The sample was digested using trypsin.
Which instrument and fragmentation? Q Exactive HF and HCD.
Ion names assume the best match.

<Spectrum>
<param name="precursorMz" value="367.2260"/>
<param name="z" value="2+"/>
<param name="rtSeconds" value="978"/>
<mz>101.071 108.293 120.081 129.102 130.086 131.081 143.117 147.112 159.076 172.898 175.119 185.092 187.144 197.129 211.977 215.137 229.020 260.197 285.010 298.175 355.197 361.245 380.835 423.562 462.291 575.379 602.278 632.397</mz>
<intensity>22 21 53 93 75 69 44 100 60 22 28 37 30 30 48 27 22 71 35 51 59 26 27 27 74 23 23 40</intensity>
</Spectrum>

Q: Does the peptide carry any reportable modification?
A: Negative.

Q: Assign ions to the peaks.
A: {"y1 +K": 147.112, "y2 +L": 260.197, "y3 +T": 361.245, "y4 +T": 462.291, "y5 +L": 575.379, "y6 +G": 632.397, "b2 +TG": 159.076, "y1-H2O": 129.102, "y1-NH3": 130.086, "b4-H2O": 355.197, "a2": 131.081, "int. LT-CO": 187.144, "int. LT-H2O": 197.129, "int. LT": 215.137}

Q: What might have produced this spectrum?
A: TGLTTLK [almost certain]

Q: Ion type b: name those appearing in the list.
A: b2.

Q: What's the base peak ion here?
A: The peak at m/z 147.112 is the ion y1, which here means the last residue (K), charge 1+.

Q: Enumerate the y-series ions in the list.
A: y1, y2, y3, y4, y5 and y6.